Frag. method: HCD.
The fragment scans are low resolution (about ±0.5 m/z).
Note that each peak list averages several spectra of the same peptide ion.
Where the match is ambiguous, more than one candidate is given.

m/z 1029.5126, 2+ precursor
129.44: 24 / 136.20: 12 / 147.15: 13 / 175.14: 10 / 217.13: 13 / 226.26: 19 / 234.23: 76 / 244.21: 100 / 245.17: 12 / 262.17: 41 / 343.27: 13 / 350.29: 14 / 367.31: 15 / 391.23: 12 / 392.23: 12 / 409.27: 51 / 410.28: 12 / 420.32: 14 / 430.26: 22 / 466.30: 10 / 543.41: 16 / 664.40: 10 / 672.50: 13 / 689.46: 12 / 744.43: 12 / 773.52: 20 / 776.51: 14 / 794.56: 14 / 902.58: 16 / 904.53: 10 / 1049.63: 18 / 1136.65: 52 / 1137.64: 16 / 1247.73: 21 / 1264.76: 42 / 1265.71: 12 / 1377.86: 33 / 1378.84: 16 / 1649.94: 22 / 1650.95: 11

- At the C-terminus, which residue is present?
  Residue: lysine (K).

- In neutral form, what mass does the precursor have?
  (m/z − 1.00728) × 2 = 2057.011 Da.

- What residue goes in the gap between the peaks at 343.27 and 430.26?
  The distance between the peaks is 86.99, which fits the residue mass of serine (S), 87.03.

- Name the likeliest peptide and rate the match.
  NFFGSQLQSFETELSVPK - very high, 99%

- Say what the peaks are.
  147.15 (y1), 226.26 (y2-H2O), 234.23 (a2), 244.21 (y2), 262.17 (b2), 343.27 (y3), 391.23 (b3-H2O), 409.27 (b3), 410.28 (b3 iso1), 430.26 (y4), 466.30 (b4), 543.41 (y5), 664.40 (b6-NH3), 672.50 (y6), 689.46 (y12++), 744.43 (y13-H2O++), 773.52 (y7), 776.51 (b7-H2O), 794.56 (b7), 902.58 (y8), 904.53 (b8-H2O), 1049.63 (y9), 1136.65 (y10), 1137.64 (y10 iso1), 1247.73 (y11-NH3), 1264.76 (y11), 1265.71 (y11 iso1), 1377.86 (y12), 1378.84 (y12 iso1), 1649.94 (y15), 1650.95 (y15 iso1)

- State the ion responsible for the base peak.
  The peak at m/z 244.21 is the ion y2, which here means the last 2 residues (PK), charge 1+.

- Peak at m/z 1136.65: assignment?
  mz=1136.65; ion=y10; description=the last 10 residues (SFETELSVPK), charge 1+

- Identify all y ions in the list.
  y1, y2, y3, y4, y5, y6, y7, y8, y9, y10, y11, y12 and y15.

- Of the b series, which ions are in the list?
  b2, b3, b4 and b7.